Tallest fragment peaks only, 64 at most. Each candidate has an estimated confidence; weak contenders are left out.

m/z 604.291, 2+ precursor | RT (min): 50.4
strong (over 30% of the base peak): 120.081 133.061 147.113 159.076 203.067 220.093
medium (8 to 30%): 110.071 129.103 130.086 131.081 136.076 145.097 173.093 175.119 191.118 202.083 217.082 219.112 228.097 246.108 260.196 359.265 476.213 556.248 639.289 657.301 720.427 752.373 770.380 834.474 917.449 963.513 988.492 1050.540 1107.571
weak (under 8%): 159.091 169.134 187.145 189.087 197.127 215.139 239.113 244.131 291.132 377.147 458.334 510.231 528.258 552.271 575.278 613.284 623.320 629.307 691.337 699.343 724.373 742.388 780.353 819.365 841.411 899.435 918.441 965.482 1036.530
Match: FAAEHTIFASN
Assignment confidence: very strong
Mods: none
Chemical formula: C55H78N14O17
Bond coverage: 8 of 10
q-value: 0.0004
Protein's organism: Homo sapiens
Measured neutral mass: 1206.567 Da
Termini: one end was not made by the enzyme
Order taken from the database: F1-A2, E4-H5
Peaks accounted for: 133.06: y1 +N; 220.09: y2 +S; 291.13: y3 +A; 918.44: y8; 219.11: b2 +FA; 556.25: b5 +AEH; 657.30: b6 +T; 770.38: b7 +I; 917.45: b8 +F; 988.49: b9 +A; 202.08: y2-H2O; 203.07: y2-NH3; 639.29: b6-H2O; 752.37: b7-H2O; 899.44: b8-H2O; 191.12: a2; 528.26: a5; 629.31: a6; 742.39: a7; 131.08: int. AS-CO; 159.08: int. AS; 187.15: int. TI-CO; 197.13: int. TI-H2O; 215.14: int. TI; 239.11: int. HT; 110.07: imm H; 120.08: imm F

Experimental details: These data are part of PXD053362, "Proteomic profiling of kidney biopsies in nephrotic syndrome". organism=Homo sapiens. The sample: material: laser-microdissected kidney biopsy tissue (FFPE); clinical group: idiopathic nephrotic syndrome. Protease for the digest: trypsin. Note that the data were acquired on Orbitrap Exploris 480 with HCD fragmentation.